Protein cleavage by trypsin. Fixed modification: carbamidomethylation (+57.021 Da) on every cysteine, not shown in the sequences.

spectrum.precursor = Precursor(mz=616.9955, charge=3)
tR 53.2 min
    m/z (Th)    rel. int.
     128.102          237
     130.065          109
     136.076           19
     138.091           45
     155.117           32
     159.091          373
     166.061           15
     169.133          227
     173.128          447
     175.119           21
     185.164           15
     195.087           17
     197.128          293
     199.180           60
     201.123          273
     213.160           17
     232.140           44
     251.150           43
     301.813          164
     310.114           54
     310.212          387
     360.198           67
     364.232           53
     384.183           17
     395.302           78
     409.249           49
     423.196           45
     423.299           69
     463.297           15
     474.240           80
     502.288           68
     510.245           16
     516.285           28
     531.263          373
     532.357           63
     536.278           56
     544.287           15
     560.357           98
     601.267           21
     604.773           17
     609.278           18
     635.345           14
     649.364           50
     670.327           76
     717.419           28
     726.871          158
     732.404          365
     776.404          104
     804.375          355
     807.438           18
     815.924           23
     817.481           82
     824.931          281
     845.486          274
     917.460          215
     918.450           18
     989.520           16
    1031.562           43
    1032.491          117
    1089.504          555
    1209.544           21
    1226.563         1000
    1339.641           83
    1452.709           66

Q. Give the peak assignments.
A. 175.119 = y1, 232.140 = y2, 360.198 = y3, 474.240 = y4, 531.263 = y5, 804.375 = y7, 917.460 = y8, 1032.491 = y9, 1089.504 = y10, 1226.563 = y11, 1339.641 = y12, 670.327 = y12(2+), 726.871 = y13(2+), 776.404 = y14(2+), 824.931 = y15(2+), 201.123 = b2, 409.249 = b8(2+), 601.267 = y6-17, 1209.544 = y11-17, 604.773 = y11-18(2+), 815.924 = y15-18(2+), 173.128 = a2, 169.133 = internal PV-28, 185.164 = internal VL-28, 195.087 = internal HG, 197.128 = internal PV, 213.160 = internal VL, 251.150 = internal IH, 310.114 = internal HGD, 310.212 = internal PVL, 364.232 = internal LIH, 423.196 = internal IHGD, 423.299 = internal PVLI, 560.357 = internal PVLIH, 159.091 = Imm-W

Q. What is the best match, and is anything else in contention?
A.
  VTPVLIHGDLWSGNQGR (99%)